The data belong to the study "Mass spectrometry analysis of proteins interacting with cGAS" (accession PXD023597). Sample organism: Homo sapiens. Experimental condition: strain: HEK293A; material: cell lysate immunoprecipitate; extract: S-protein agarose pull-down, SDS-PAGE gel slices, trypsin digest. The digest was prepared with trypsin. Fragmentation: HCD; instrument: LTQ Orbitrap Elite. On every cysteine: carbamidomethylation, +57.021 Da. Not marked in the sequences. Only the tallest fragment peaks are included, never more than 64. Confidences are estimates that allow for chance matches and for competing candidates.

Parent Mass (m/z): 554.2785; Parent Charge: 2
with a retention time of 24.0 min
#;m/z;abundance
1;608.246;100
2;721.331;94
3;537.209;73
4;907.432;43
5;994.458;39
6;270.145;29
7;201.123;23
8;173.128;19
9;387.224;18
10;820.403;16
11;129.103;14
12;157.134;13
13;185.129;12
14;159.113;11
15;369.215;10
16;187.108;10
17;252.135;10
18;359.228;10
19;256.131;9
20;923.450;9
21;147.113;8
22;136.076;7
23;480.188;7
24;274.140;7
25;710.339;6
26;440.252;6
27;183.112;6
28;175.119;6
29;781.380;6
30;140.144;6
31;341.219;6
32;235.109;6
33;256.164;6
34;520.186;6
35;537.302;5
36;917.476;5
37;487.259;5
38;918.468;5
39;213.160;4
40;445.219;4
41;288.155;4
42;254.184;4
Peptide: no confident match
Precursor neutral mass: 1106.542 Da